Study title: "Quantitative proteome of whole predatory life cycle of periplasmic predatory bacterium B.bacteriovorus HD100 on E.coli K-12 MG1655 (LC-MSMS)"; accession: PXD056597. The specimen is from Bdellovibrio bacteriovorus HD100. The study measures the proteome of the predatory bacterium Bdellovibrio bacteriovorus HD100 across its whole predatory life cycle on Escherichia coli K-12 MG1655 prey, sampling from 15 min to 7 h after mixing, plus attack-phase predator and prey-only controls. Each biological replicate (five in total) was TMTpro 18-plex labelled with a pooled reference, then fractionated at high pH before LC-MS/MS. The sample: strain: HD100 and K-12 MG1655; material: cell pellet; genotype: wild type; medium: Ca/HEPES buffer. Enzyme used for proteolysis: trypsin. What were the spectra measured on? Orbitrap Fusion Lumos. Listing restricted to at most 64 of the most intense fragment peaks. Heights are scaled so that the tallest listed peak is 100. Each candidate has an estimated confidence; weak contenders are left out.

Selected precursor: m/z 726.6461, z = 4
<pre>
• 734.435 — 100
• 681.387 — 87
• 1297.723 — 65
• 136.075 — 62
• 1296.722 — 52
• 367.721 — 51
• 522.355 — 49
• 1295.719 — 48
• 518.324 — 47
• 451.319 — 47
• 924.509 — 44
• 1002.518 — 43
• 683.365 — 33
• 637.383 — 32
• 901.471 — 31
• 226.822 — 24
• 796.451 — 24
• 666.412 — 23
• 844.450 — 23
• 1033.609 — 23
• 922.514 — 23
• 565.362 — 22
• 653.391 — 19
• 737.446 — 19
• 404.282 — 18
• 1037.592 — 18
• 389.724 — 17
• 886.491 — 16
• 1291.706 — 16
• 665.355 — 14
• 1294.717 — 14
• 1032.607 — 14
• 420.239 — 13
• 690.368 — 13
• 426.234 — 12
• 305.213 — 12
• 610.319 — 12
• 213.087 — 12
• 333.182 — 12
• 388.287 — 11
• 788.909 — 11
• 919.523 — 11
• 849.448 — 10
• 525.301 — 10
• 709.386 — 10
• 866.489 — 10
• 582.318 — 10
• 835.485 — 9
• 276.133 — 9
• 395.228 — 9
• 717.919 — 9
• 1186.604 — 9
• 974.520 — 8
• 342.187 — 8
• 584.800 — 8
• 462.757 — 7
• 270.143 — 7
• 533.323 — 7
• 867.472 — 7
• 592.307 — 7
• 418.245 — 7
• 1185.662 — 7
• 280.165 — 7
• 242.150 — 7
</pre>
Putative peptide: (+304.21)-VNYYGTPSPLSQVASISTPDAK(+304.21) 99%
Elemental formula: C118[13C]14H209N27[15N]4O41
Calculated mass: 2902.5573 Da
Share of listed intensity explained: 52%
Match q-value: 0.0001
Taxon: Bdellovibrio bacteriovorus
Measured neutral mass: 2902.555 Da
Order not shown by the fragments: P7-S8, P9-I16
Peak labels:
734.44 y4+
681.39 b3+
136.08 Y immonium
367.72 y4++
522.36 y2+
518.32 b2+
451.32 y1+
1002.52 b6+
637.38 y3+
901.47 b5+
844.45 b4+
922.51 y6+
653.39 a3+
404.28 b1+
426.23 internal PLSQ
305.21 tag ion
610.32 internal PSPLSQ
213.09 internal PD
525.30 internal PLSQV
835.49 y5+
395.23 internal PSPL
1186.60 b8+
974.52 a6+
418.25 y5++
Looks chimeric with: (+304.21)-NYTIQIFQEATNK(+304.21), charge 3, m/z 726.74; its peaks: y2+ 565.36, b2+ 582.32, y3+ 666.41, b3+ 683.37, y4+ 737.45, b4+ 796.45, y5+ 866.49, b5+ 924.51, b6+ 1037.59